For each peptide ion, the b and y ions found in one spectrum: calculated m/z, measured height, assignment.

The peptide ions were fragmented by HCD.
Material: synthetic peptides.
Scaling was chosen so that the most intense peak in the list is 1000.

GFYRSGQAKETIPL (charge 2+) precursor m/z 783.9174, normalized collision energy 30
m/z 132.1019 (95) <y1>
m/z 229.1547 (1000) <y2>
m/z 342.2387 (24) <y3>
m/z 498.2565 (48) <b9++>
m/z 524.2616 (24) <b4>
m/z 562.7778 (167) <b10++>
m/z 611.2936 (48) <b5>
m/z 613.3016 (298) <b11++>
m/z 669.8437 (357) <b12++>
m/z 718.3701 (83) <b13++>
m/z 755.4066 (36) <y13++>
m/z 796.3737 (107) <b7>
m/z 867.4108 (202) <b8>
m/z 995.5057 (119) <b9>
m/z 1124.5483 (60) <b10>
m/z 1225.5961 (71) <b11>
m/z 1338.6801 (369) <b12>

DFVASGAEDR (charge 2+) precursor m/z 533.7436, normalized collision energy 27
m/z 175.1190 (50) <y1>
m/z 263.1026 (740) <b2>
m/z 290.1459 (30) <y2>
m/z 317.6432 (20) <y6++>
m/z 362.1711 (290) <b3>
m/z 402.6960 (40) <y8++>
m/z 419.1885 (30) <y3>
m/z 433.2082 (70) <b4>
m/z 490.2256 (40) <y4>
m/z 520.2402 (20) <b5>
m/z 547.2471 (250) <y5>
m/z 634.2791 (540) <y6>
m/z 705.3162 (1000) <y7>
m/z 804.3846 (350) <y8>

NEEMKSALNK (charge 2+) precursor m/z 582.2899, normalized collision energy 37
m/z 147.1128 (560) <y1>
m/z 244.0928 (1000) <b2>
m/z 261.1557 (710) <y2>
m/z 373.1354 (760) <b3>
m/z 374.2398 (240) <y3>
m/z 396.2258 (80) <y7++>
m/z 445.2769 (250) <y4>
m/z 460.7471 (70) <y8++>
m/z 504.1759 (140) <b4>
m/z 525.2684 (140) <y9++>
m/z 532.3090 (830) <y5>
m/z 660.4039 (440) <y6>
m/z 719.3029 (110) <b6>
m/z 790.3400 (120) <b7>
m/z 791.4444 (510) <y7>
m/z 920.4870 (440) <y8>
m/z 1049.5295 (60) <y9>

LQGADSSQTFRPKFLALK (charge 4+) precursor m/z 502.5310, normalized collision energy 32
m/z 147.1128 (400) <y1>
m/z 242.1499 (570) <b2>
m/z 260.1969 (250) <y2>
m/z 296.1969 (30) <y5++>
m/z 299.1714 (90) <b3>
m/z 331.2340 (170) <y3>
m/z 370.2085 (50) <b4>
m/z 407.5887 (40) <y10+++>
m/z 408.7707 (30) <y7++>
m/z 444.3181 (100) <y4>
m/z 450.2748 (10) <y11+++>
m/z 479.2855 (60) <y12+++>
m/z 485.2354 (100) <b5>
m/z 486.8213 (90) <y8++>
m/z 508.2962 (110) <y13+++>
m/z 546.6385 (140) <y14+++>
m/z 560.3555 (300) <y9++>
m/z 570.3176 (120) <y15+++>
m/z 583.3090 (110) <b16+++>
m/z 589.3247 (220) <y16+++>
m/z 591.3865 (60) <y5>
m/z 610.8793 (1000) <y10++>
m/z 621.0037 (130) <b17+++>
m/z 632.0109 (20) <y17+++>
m/z 659.2995 (20) <b7>
m/z 674.9086 (550) <y11++>
m/z 718.4246 (550) <y12++>
m/z 761.9407 (690) <y13++>
m/z 816.5342 (80) <y7>
m/z 819.4541 (1000) <y14++>
m/z 854.9727 (50) <y15++>
m/z 874.4600 (30) <b16++>
m/z 883.4834 (70) <y16++>
m/z 1220.7513 (10) <y10>

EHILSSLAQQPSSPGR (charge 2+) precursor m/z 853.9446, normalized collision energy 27
m/z 267.1088 (813) <b2>
m/z 329.1932 (307) <y3>
m/z 380.1928 (973) <b3>
m/z 493.2769 (253) <b4>
m/z 580.3090 (133) <b5>
m/z 600.3100 (787) <y6>
m/z 667.3409 (120) <b6>
m/z 728.3686 (333) <y7>
m/z 780.4250 (133) <b7>
m/z 789.4233 (133) <y15++>
m/z 851.4622 (227) <b8>
m/z 856.4272 (347) <y8>
m/z 927.4643 (573) <y9>
m/z 979.5208 (147) <b9>
m/z 1040.5483 (320) <y10>
m/z 1107.5793 (333) <b10>
m/z 1127.5803 (400) <y11>
m/z 1214.6124 (1000) <y12>
m/z 1327.6964 (960) <y13>
m/z 1378.6962 (40) <b13>
m/z 1440.7805 (480) <y14>

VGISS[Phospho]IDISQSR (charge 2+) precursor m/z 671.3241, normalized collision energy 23
m/z 175.1190 (140) <y1>
m/z 262.1510 (130) <y2>
m/z 270.1812 (260) <b3>
m/z 357.2133 (120) <b4>
m/z 390.2096 (110) <y3>
m/z 477.2416 (690) <y4>
m/z 536.7372 (130) <y9++>
m/z 590.3256 (280) <y5>
m/z 593.2792 (270) <y10++>
m/z 621.7899 (340) <y11++>
m/z 705.3526 (1000) <y6>
m/z 752.3226 (190) <b7>
m/z 818.4366 (160) <y7>
m/z 865.4067 (130) <b8>
m/z 952.4387 (100) <b9>
m/z 985.4350 (240) <y8>
m/z 1072.4670 (670) <y9>